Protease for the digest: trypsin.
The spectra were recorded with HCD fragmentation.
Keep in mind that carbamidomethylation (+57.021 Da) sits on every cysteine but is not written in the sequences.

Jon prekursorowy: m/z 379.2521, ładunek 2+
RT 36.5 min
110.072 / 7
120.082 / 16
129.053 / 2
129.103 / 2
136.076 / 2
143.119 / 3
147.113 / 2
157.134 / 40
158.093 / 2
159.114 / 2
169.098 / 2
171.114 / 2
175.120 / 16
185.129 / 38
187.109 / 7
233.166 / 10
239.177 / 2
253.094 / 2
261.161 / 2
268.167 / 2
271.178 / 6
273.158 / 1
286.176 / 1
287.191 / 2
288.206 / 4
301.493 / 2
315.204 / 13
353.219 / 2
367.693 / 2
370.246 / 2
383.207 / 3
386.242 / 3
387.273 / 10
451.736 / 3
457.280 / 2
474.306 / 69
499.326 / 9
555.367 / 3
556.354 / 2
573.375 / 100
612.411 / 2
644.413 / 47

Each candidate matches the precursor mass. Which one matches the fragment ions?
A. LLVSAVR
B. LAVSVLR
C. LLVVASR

B, namely LAVSVLR.

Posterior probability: 99%
Identified fragments: y1 = 175.120, y2 = 288.206, y3 = 387.273, y4 = 474.306, y5 = 573.375, y5^2+ = 287.191, y6 = 644.413, b2 = 185.129, y1-NH3 = 158.093, y2-NH3 = 271.178, y4-NH3 = 457.280, y5-H2O = 555.367, b4-H2O = 353.219, a2 = 157.134, precursor-H2O^2+ = 370.246, int AV-CO = 143.119, int VS-CO = 159.114, int VS-H2O = 169.098, int AV = 171.114, int VS = 187.109, int VSV-H2O = 268.167, int VSV = 286.176